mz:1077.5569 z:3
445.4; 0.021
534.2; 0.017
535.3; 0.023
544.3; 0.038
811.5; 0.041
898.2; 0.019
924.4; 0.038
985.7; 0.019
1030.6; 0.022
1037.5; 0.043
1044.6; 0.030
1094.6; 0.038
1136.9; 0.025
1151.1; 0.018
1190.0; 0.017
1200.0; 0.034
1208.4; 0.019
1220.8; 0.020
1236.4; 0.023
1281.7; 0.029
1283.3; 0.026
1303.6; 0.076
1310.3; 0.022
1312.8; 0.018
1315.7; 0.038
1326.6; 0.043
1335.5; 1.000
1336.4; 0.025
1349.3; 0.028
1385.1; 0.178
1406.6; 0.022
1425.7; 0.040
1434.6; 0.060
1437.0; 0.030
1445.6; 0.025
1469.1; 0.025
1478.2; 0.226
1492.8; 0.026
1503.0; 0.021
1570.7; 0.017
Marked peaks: b4-18 = 445.4 | y4 = 535.3 | b5-18 = 544.3 | y6 = 811.5 | y7 = 924.4 | y8 = 1037.5 | y9 = 1094.6 | b23-18^2 = 1283.3 | y23^2 = 1335.5 | y24^2 = 1385.1 | y25^2 = 1434.6 | y26^2 = 1478.2
First choice: YISVVPSSFIGHLQSLM[Oxidation]FNGLLYIDLC[Carbamidomethyl]K [0.90]
Mods: oxidation on M17 and carbamidomethylation on C27; Precursor mass error: -2.1 ppm; Explained intensity: 70%; Bonds covered: 9 of 27; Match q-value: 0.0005; Order not fixed by the main ion series: Y1-I2, P6-N19, Y23-I24, D25-K28

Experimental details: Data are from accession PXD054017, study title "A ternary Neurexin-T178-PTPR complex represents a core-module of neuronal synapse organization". Organisms in this study: Mus musculus and Rattus norvegicus. Sample details: material: brain membrane fraction; treatment: affinity purification with anti-NRX3; method: Orbitrap Elite, CID top10. Proteolytic enzyme: trypsin. Fragmentation type: CID. Fragments were measured at unit resolution, so match them within 0.5 m/z.